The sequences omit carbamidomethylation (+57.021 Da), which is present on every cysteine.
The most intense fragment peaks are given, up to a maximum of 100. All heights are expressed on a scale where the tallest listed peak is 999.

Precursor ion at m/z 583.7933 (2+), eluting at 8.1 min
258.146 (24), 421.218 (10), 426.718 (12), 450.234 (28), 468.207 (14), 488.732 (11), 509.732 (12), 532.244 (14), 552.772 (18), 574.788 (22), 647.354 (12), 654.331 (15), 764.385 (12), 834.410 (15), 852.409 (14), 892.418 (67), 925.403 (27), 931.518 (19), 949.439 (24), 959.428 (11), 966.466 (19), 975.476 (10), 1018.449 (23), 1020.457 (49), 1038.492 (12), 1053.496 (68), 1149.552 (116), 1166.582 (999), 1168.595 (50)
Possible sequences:
1. LSNYREEQK - 99%
PTMs: none
Formula: C49H79N15O18
Monoisotopic mass: 1165.5728 Da
Explained intensity: 76%
Cleavages seen: 5 of 8
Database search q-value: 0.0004
Species: Flavobacterium johnsoniae
Stretches of unproven order: Y4-E7
Peak annotations:
258.146,y2-17
426.718,y6^2
574.788,prec-18^2
834.410,y6-18
852.409,y6
892.418,b7
949.439,y7-17
966.466,y7
1020.457,b8
1053.496,y8
1166.582,prec

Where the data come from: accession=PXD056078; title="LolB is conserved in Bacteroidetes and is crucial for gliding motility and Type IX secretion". The origin of the sample is Flavobacterium johnsoniae. The digestion used trypsin. Acquisition instrument: timsTOF Pro.